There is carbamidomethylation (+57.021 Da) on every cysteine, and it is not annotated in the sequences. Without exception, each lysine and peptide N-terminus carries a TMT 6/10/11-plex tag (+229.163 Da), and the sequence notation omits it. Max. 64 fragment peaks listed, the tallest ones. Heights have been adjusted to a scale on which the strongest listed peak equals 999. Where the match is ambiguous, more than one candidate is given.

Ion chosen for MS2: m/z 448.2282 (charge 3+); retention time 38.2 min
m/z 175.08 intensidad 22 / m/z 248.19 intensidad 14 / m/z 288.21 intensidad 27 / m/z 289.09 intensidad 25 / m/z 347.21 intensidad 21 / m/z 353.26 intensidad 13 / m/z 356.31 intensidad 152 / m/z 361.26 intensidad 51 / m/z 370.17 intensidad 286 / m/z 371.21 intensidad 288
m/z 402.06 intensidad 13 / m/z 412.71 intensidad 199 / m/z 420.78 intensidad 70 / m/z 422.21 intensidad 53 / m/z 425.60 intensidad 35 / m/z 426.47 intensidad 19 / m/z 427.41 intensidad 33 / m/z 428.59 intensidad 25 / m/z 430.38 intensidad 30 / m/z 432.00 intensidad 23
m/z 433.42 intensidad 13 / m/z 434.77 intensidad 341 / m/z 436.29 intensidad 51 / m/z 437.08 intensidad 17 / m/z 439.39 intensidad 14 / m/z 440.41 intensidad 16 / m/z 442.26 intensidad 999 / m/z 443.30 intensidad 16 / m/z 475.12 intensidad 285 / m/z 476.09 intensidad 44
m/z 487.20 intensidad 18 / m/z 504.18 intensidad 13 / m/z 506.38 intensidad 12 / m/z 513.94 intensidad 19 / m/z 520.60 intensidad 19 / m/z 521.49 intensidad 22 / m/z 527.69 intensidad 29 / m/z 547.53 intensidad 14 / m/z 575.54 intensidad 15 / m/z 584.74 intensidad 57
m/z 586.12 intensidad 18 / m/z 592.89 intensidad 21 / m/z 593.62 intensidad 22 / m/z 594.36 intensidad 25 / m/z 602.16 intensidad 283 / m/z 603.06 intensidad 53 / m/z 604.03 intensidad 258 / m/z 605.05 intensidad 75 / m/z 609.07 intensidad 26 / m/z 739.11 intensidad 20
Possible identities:
- SLGDHEWNR | very strong
Chemical formula: C55[13C]4H88N17[15N]O18 | Monoisotopic mass: 1341.6629 Da | Cleavages seen: 5 of 8 | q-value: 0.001 | Taxon: Mus musculus
Peak annotations: y(1) (175.08), b(5)++ (370.17), y(5)++ (371.21), b(6)++ (434.77), precursor-H2O+++ (442.26), y(3) (475.12), y(3) isotope (476.09), b(7)++ (527.69), b(8)++ (584.74), b(4) (602.16), b(4) isotope (603.06), y(4) (604.03), y(4) isotope (605.05)

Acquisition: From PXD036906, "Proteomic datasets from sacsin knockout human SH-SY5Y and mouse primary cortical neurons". The sample is from Mus musculus. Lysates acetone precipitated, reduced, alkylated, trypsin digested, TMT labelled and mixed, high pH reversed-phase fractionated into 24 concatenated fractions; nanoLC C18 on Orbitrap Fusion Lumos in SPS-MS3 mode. Proteins were cut into peptides with trypsin. The fragmentation method was CID. Expect fragment mass errors of up to 0.5 m/z.